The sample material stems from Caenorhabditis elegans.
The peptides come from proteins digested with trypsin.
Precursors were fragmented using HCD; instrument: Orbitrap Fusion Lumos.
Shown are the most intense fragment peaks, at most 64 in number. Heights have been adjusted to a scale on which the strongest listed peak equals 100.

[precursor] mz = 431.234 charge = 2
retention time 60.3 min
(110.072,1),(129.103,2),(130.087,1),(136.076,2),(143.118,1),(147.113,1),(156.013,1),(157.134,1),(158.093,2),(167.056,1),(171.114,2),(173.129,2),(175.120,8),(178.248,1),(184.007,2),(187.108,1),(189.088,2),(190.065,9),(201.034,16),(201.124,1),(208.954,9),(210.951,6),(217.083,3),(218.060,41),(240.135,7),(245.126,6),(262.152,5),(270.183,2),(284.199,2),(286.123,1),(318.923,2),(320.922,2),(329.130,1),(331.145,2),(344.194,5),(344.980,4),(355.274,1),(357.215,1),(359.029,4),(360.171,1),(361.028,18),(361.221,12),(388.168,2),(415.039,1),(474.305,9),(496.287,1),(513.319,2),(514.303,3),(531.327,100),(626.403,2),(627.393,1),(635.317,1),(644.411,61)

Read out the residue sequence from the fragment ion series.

Given a precursor m/z of 431.234 and a charge of 2+, the neutral mass equals 860.453 Da.

The y series is read from the C-terminus and starts from water plus a proton (19.018):
y1 175.120: +156.102 = R
y2 262.152: +87.032 = S
y3 361.221: +99.069 = V
y4 474.305: +113.084 = L/I
y5 531.327: +57.022 = G
y6 644.411: +113.084 = L/I
From: last y ion; to: whole peptide (MH+); difference: 217.05 = a gap consistent with C(+57.02) + G

b series, N-terminal end first, starting from the mass of a proton (1.007):
b2 218.060: +217.053 = a gap consistent with C(+57.02) + G
b3 331.145: +113.085 = L/I
b4 388.168: +57.023 = G

The steps fix {217.053}LGLVSR, where a mass stands for residues that they leave open. Leu and Ile weigh the same, so both are written L.

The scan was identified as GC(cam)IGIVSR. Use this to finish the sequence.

GC(cam) accounts for the 217.053 gap (calc. 217.052).
Total: 860.454 Da calculated, 860.453 Da from the precursor.

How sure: secure
Matched peaks: 531.33 -> y5, 644.41 -> y6, 218.06 -> b2, 361.22 -> y3, 190.07 -> a2, 474.31 -> y4, 175.12 -> y1, 245.13 -> y2-NH3, 262.15 -> y2, 344.19 -> y3-NH3, 514.30 -> y5-NH3, 284.20 -> int. IGI, 513.32 -> y5-H2O, 626.40 -> y6-H2O, 388.17 -> b4, 171.11 -> int. IG, 270.18 -> int. GIV, 158.09 -> y1-NH3, 331.15 -> b3, 187.11 -> int. VS, 357.22 -> int. GIVS, 360.17 -> a4, 143.12 -> int. IG-CO